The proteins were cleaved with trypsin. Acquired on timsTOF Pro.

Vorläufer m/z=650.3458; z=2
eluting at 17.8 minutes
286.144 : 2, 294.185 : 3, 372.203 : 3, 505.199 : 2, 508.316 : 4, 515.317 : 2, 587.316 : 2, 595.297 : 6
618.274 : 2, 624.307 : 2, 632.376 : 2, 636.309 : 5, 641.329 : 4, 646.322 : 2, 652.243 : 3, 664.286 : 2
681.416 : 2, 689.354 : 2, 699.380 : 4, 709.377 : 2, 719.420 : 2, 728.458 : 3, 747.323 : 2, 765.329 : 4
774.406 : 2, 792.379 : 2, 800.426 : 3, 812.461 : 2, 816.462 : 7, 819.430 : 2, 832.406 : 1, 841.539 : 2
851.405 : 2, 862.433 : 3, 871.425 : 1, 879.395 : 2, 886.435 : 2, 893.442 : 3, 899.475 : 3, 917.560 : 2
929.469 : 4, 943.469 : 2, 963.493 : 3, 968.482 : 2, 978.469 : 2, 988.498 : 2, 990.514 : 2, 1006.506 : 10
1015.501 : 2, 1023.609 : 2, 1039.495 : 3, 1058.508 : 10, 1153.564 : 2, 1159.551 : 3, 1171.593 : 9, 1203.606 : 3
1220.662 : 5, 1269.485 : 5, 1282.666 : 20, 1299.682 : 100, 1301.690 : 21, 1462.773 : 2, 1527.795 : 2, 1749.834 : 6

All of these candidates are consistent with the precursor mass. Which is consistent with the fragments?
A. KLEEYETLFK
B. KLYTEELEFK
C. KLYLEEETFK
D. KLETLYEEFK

Answer: A
Match counts for b and y ions: 10 for A, 5 for B, 5 for C and 6 for D.

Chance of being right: 0.99
Peak assignments: 1299.682 p+, 1058.508 y8+, 1006.506 b8+, 1171.593 y9+, 641.329 p-H2O++, 929.469 y7+, 508.316 y4+, 893.442 b7+, 800.426 y6+, 294.185 y2+, 792.379 b6+, 988.498 b8-H2O+, 646.322 b5-NH3+, 1153.564 b9+